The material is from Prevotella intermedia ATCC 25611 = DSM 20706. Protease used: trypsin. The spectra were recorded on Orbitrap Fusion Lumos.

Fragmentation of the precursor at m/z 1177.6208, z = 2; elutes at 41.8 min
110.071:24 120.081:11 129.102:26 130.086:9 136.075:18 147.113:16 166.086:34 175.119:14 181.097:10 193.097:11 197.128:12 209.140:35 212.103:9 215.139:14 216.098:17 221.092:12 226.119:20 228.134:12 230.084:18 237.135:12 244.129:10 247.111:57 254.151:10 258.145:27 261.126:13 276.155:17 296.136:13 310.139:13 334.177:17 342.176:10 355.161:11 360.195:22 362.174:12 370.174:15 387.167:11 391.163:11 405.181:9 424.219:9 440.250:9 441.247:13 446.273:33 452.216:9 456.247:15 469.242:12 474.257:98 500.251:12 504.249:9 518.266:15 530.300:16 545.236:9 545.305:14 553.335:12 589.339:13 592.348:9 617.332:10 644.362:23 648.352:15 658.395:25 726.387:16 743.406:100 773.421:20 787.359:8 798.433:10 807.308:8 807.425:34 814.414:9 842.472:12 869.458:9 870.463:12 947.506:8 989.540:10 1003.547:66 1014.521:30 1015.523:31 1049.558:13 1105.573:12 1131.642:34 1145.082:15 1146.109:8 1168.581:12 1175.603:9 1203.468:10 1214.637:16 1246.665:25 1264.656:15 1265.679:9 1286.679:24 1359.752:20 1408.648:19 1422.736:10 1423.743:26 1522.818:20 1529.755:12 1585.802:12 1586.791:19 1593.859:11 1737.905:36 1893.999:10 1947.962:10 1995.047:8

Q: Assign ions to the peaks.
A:
- 474.26: y4
- 1003.55: y9
- 247.11: b2
- 1737.91: y16
- 807.43: y7
- 1131.64: y10
- 258.15: y2-H2O
- 129.10: y1-H2O
- 1246.67: y11
- 644.36: y6
- 360.20: b3
- 226.12: internal VGS-H2O
- 1522.82: y13
- 1359.75: y12
- 136.08: Y immonium
- 334.18: internal YGL
- 216.10: internal GSA
- 276.16: y2
- 147.11: y1
- 530.30: internal PVYGL
- 456.25: y4-H2O
- 518.27: b5
- 589.34: a6
- 500.25: b5-H2O
- 553.34: b6-CH4SO
- 362.17: internal M[Oxidation]LT
- 1593.86: y14
- 1894.00: y18
- 617.33: b6
- 244.13: internal VGS
- 130.09: y1-NH3
- 814.41: b9-H2O
- 440.25: internal DKPV
- 869.46: y16²⁺
- 1995.05: y19
- 947.51: y18²⁺

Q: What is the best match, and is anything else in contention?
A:
1) VM[Oxidation]LTGVGSAYIDKPVYGLPTEK (confidence 0.99)
Probable co-eluting peptide: VVNNNLLYHASIPLNEDGTLR, charge 2, m/z 1176.62; its peaks: y1 175.12, y4 446.27, y9 1014.52, y11 1214.64, y13 1422.74, y14 1585.80